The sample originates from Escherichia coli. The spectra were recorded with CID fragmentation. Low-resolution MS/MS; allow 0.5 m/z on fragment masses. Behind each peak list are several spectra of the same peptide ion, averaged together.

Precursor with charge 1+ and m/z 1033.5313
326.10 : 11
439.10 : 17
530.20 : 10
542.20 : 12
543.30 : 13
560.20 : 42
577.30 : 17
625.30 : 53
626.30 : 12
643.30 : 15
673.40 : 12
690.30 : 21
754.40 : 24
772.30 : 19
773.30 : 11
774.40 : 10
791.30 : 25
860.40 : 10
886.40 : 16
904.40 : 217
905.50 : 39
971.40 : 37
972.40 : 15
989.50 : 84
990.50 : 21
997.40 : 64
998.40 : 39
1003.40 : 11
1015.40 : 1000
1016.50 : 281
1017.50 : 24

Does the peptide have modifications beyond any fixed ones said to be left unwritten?
No reportable modification.

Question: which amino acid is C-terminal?
The residue is arginine (R).

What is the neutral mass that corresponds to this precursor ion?
1032.524 Da, found by subtracting 1.00728 from the m/z and multiplying the difference by 1.

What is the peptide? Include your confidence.
#1 ELTLWESR: 0.99

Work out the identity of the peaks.
b5-H2O 625.30, y5 690.30, b6-H2O 754.40, y6 791.30, y7 904.40, y7 isotope 905.50, precursor-H2O 1015.40